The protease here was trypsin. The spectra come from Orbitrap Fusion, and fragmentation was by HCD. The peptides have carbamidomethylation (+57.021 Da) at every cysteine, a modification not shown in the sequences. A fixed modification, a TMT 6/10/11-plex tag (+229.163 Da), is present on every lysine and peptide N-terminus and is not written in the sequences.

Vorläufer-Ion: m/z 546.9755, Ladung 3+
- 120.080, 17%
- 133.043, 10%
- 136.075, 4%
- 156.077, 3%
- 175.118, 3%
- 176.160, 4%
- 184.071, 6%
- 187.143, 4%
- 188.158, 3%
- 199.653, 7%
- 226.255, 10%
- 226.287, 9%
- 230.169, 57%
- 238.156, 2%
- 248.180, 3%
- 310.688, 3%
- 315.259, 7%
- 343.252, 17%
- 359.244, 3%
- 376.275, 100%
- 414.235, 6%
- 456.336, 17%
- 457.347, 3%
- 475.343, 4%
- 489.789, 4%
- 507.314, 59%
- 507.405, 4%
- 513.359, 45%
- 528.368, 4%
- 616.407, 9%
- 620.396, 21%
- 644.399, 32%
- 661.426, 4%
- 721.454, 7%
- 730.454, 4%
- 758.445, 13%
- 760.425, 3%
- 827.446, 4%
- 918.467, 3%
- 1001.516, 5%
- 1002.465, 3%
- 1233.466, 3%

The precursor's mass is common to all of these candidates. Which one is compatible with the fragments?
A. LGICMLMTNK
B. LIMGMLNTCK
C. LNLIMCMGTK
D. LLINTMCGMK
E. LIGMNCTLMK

The peptide is LIGMNCTLMK (E). Matched b and y ions by option: 3 for A, 4 for B, 2 for C, 4 for D and 10 for E.

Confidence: 0.99
Fragment ions: [(376.275, "y1"), (507.314, "y2"), (230.169, "intact tag"), (513.359, "b3"), (644.399, "b4"), (620.396, "y3"), (456.336, "b2"), (343.252, "b1"), (758.445, "b5"), (133.043, "imm C(cam)"), (616.407, "a4"), (721.454, "y4"), (315.259, "a1"), (1001.516, "b7-H2O"), (918.467, "b6"), (359.244, "y1-NH3")]